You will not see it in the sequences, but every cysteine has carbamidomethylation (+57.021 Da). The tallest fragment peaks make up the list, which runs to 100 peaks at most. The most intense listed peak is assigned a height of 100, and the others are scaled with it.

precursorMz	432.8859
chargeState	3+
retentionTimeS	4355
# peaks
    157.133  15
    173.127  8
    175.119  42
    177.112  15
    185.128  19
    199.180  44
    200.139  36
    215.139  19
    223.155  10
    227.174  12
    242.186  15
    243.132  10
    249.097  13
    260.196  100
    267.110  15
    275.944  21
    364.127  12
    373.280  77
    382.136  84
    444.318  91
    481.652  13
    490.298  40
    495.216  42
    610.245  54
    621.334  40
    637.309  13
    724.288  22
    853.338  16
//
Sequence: DEHLDNEALIK
Reliability: 99%
Modifications: none
Chemical formula: C55H89N15O21
Precursor error: +0.1 ppm
Matched intensity: 70%
Bond coverage: 7 of 10
Source protein: Methionine synthase (metH, Q9I2Q2)
Measured neutral mass: 1295.636 Da
Order taken from the database: D1-H3, I10-K11
Ion assignments: y(2) = 260.196; y(3) = 373.280; y(4) = 444.318; b(3) = 382.136; b(4) = 495.216; b(5) = 610.245; b(6) = 724.288; b(7) = 853.338; y(2)-H2O = 242.186; b(3)-H2O = 364.127; internal-AL-CO = 157.133; internal-AL = 185.128; internal-LI-CO = 199.180; internal-LI = 227.174; internal-EH-H2O = 249.097; internal-EH = 267.110

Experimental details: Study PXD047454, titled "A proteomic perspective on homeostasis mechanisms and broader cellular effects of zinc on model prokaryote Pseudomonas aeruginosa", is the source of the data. The specimen is from Pseudomonas aeruginosa PAO1. Proteins were cut into peptides with trypsin. MS instrument: Q Exactive.